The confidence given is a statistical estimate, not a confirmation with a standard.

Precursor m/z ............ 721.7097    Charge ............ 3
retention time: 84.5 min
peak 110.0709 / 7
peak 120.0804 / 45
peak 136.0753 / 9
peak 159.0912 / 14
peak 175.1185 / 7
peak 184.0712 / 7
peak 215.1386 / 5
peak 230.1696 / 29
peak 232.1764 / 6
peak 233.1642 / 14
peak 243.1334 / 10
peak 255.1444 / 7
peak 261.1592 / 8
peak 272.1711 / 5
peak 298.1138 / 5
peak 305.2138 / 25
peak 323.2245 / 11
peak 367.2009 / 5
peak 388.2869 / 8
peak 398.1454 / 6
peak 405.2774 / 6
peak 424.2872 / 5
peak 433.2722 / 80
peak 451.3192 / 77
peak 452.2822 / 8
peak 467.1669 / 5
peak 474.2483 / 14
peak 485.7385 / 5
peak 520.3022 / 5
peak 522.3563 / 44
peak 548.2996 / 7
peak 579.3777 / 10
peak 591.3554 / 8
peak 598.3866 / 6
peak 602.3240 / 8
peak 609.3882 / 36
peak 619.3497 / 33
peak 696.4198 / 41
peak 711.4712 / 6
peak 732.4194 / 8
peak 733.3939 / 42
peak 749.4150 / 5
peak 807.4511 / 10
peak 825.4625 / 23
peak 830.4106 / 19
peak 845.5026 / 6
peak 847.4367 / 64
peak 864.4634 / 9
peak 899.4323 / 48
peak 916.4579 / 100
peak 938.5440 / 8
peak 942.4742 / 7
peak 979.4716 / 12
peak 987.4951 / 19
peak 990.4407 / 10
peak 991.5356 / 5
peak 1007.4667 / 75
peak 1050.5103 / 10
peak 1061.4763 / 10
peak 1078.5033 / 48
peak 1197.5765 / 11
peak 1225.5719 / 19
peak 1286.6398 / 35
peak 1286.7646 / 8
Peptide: [TMTpro]-QWNNC[Carbamidomethyl]AFLESSAK[TMTpro] (prob. 99%)
Modified residues: a TMTpro tag on the N-terminus, carbamidomethylation on C5 and a TMTpro tag on K13; Calculated mass: 2162.1076 Da; Precursor error: -0.1 ppm; Bonds covered: 12 of 12; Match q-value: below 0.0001; Source protein: Ras-related protein Rap-1b (Rap1b, Q99JI6); Protein's organism: Mus musculus; Measured neutral mass: 2162.107 Da
Peaks accounted for: imm. F = 120.08, imm. W = 159.09, int(LE-CO) = 215.14, int(FL-CO) = 233.16, int(LE) = 243.13, int(FL) = 261.16, whole tag = 305.21, a1 = 405.28, b1 = 433.27, y1 = 451.32, y2 = 522.36, a2 = 591.36, b2-NH3 = 602.32, y3 = 609.39, b2 = 619.35, y4 = 696.42, b3 = 733.39, y5-H2O = 807.45, y5 = 825.46, b4-NH3 = 830.41, b4 = 847.44, y6 = 938.54, a5 = 979.47, b5-NH3 = 990.44, b5 = 1007.47, a6 = 1050.51, b6-NH3 = 1061.48, b6 = 1078.50, a7 = 1197.58, b7 = 1225.57

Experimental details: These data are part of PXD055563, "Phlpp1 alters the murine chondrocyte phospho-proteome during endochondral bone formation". Organism of origin: Mus musculus. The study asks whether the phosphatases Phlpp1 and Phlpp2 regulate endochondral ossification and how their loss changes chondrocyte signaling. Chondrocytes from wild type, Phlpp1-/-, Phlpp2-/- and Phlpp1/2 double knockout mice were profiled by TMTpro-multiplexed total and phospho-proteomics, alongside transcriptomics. Recorded for this sample: material: chondrocytes; extract: total protein (unenriched); fraction: 09. Proteolysis was carried out with trypsin. Data were collected on Orbitrap Fusion Lumos.